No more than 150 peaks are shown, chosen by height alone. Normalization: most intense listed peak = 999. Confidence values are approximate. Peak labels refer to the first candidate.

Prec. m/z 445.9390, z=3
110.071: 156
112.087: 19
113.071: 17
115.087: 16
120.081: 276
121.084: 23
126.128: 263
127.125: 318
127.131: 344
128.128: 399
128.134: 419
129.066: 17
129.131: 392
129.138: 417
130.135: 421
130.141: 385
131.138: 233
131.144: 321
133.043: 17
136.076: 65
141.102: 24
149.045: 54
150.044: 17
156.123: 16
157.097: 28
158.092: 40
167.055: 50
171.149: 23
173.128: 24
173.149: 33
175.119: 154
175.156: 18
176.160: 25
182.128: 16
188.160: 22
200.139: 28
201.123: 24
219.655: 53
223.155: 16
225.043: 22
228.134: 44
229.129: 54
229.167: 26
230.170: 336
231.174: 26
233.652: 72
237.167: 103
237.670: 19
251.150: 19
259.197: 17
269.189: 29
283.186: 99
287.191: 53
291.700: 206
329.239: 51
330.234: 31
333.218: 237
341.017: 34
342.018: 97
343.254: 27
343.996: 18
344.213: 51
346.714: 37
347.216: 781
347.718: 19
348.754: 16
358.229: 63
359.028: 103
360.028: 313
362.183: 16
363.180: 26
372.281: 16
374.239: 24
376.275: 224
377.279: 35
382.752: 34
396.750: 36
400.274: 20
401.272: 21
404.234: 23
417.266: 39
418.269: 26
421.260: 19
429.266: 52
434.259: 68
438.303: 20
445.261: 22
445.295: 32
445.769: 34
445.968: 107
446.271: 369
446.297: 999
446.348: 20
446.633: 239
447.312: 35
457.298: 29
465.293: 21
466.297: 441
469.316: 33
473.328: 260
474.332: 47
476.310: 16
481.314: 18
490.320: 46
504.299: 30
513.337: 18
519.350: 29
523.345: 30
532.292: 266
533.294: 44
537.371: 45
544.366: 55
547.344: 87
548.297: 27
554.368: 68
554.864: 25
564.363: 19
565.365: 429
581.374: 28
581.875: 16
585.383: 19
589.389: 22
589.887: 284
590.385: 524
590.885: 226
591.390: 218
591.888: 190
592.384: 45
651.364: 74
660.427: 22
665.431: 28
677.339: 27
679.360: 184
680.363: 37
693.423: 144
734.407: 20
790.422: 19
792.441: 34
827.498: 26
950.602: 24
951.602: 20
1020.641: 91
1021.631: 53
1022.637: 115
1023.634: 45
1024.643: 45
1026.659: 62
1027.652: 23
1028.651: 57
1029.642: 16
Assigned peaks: 376.275: y1 +K(+229.16) | 473.328: y2 +P | 237.167: y2^2 | 544.366: y3 +A | 404.234: b2 +(+229.16)-SS | 532.292: b3 +Q | 679.360: b4 +F | 792.441: b5 +L | 504.299: a3 | 651.364: a4 | 120.081: imm. F | 230.170: whole tag | 126.128: reporter ion | 127.125: reporter ion | 127.131: reporter ion | 128.128: reporter ion | 128.134: reporter ion | 129.131: reporter ion | 129.138: reporter ion | 130.135: reporter ion | 130.141: reporter ion | 131.138: reporter ion | 131.144: reporter ion | 121.084: imm. F iso1 | 231.174: whole tag iso1 | 237.670: y2^2 iso1 | 377.279: y1 iso1 | 474.332: y2 iso1 | 533.294: b3 iso1 | 680.363: b4 iso1
Best candidate: (+229.16)-SSQFLAPK(+229.16), probability 99%
Chemical formula: C56[13C]8H104N12[15N]2O16
Monoisotopic mass: 1334.7964 Da
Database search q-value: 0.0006
Taxon: Mus musculus
Precursor neutral mass: 1334.795 Da
Residues the ladder does not order: S1-S2

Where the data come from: Source species: Mus musculus. Protein digestion was performed with trypsin. How were the spectra acquired? On Orbitrap Exploris 240, using HCD.